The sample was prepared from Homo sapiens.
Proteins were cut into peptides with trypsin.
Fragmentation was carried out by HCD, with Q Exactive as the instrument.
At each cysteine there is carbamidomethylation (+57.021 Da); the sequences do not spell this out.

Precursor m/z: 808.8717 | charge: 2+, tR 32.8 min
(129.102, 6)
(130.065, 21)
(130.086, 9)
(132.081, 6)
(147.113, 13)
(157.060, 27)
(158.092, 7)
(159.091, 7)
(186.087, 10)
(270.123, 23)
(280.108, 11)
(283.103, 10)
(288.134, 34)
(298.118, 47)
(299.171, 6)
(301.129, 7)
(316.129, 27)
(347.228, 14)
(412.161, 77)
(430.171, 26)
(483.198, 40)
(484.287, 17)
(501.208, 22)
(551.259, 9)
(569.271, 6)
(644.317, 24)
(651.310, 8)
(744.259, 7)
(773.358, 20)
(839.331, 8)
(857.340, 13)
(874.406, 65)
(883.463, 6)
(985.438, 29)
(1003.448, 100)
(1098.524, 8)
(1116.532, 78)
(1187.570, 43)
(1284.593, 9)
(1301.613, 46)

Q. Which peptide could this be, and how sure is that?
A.
  EWNALETECHSLK (almost certain)

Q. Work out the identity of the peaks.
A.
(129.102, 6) y1-H2O
(130.065, 21) ?
(130.086, 9) y1-NH3
(132.081, 6) ?
(147.113, 13) y1
(157.060, 27) ?
(158.092, 7) internal NA-CO
(159.091, 7) Imm-W
(186.087, 10) internal NA
(270.123, 23) ?
(280.108, 11) ?
(283.103, 10) ?
(288.134, 34) a2
(298.118, 47) b2-H2O
(299.171, 6) internal NAL
(301.129, 7) internal WN
(316.129, 27) b2
(347.228, 14) y3
(412.161, 77) b3-H2O
(430.171, 26) b3
(483.198, 40) b4-H2O
(484.287, 17) y4
(501.208, 22) b4
(551.259, 9) ?
(569.271, 6) ?
(644.317, 24) y5
(651.310, 8) y11^2
(744.259, 7) ?
(773.358, 20) y6
(839.331, 8) ?
(857.340, 13) ?
(874.406, 65) y7
(883.463, 6) ?
(985.438, 29) y8-H2O
(1003.448, 100) y8
(1098.524, 8) y9-H2O
(1116.532, 78) y9
(1187.570, 43) y10
(1284.593, 9) y11-NH3
(1301.613, 46) y11

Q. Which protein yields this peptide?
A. Sarcolemmal membrane-associated protein (SLMAP, Q14BN4), residues 665 to 677.

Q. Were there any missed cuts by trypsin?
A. No missed cleavages.

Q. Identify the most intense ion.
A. The ion observed at m/z 1003.448 is y8. It represents the last 8 residues (ETECHSLK), charge 1+.

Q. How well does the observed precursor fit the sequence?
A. Expected m/z 808.8723; deviation -0.7 ppm.